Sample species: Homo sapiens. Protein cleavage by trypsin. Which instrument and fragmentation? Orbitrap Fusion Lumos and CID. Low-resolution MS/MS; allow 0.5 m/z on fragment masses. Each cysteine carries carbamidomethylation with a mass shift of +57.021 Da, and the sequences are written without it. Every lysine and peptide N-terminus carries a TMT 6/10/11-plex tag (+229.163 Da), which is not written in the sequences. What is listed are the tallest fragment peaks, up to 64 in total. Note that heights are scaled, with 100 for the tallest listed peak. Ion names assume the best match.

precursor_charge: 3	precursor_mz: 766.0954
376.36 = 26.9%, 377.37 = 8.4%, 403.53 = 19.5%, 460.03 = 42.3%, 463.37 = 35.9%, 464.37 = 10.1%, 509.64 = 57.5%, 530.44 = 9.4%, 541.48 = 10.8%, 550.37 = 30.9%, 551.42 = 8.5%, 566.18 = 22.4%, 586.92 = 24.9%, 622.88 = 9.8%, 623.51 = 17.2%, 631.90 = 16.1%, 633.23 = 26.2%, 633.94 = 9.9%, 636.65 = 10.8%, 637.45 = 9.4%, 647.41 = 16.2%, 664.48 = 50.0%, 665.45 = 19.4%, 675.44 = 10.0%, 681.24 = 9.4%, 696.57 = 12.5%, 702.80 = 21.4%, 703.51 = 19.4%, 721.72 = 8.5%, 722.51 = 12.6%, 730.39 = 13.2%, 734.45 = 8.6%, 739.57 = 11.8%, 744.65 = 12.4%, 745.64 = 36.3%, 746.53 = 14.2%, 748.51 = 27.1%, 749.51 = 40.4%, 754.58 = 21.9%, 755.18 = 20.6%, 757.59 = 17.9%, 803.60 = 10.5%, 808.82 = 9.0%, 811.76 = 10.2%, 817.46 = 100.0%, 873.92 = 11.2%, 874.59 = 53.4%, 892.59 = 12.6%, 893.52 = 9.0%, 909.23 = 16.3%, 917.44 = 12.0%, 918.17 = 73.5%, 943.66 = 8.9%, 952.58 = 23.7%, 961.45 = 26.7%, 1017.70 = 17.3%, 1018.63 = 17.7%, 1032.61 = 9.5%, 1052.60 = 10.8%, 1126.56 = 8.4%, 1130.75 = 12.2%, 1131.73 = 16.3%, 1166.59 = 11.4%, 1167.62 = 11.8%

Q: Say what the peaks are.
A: y1+ 376.36; y2+ 463.37; y3+ 550.37; y4+ 664.48; y6+ 892.59; y7+ 1052.60; y8+ 1166.59; b5++ 403.53; b6++ 460.03; b7+ 1017.70; b7++ 509.64; b8+ 1130.75; b8++ 566.18; b9++ 622.88; b14++ 917.44; y4-NH3+ 647.41; y1+ 13C 377.37; y2+ 13C 464.37; y3+ 13C 551.42; y4+ 13C 665.45; y6+ 13C 893.52

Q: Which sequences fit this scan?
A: HLPDILVINCEVNSSK (firm)

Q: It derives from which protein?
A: PAN2-PAN3 deadenylation complex catalytic subunit PAN2 (PAN2, Q504Q3), residues 736 to 751.